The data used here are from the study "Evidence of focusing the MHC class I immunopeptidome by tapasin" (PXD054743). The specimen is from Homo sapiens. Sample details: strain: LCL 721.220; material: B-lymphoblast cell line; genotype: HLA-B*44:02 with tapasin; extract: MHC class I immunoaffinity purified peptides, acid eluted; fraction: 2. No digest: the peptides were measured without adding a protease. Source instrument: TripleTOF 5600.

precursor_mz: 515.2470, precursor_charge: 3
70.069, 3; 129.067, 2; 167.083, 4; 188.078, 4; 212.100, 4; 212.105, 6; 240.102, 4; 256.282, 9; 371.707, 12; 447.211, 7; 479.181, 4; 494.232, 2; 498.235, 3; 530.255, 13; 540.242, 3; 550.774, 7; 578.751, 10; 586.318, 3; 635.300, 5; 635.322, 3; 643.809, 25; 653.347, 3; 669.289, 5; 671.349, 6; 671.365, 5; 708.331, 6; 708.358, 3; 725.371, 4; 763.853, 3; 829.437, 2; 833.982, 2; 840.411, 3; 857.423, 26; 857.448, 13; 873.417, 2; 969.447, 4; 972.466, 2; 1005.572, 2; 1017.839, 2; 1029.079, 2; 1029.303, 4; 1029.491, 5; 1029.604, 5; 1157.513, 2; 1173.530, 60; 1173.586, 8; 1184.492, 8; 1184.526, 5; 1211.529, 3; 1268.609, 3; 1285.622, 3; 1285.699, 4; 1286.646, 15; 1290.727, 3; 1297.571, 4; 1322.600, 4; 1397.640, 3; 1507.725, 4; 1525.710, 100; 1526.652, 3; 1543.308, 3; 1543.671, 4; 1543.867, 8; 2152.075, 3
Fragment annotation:
  586.32 y4
  371.71 y5 2+
  857.45 y6
  972.47 y7
  530.26 y8 2+
  1173.53 y9
  1286.65 y10
  643.81 y10 2+
  708.33 y11 2+
  725.37 y5-NH3
  840.41 y6-NH3
  578.75 y9-NH3 2+
  1268.61 y10-H2O
  635.30 y10-NH3 2+
  1397.64 y11-H2O
  240.10 b2-H2O
  669.29 b6-H2O
  1322.60 b11-NH3
Assignment: QEINSDDRRPQW
Probability: 0.99
Other candidates: none close
Calculated monoisotopic mass: 1542.7175 Da | Error: +1.1 ppm | Intensity explained: 38% | Bonds covered: 8 of 11 | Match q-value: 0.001 | Source protein: Zinc finger protein 106 (ZNF106, Q9H2Y7) | Protein's organism: Homo sapiens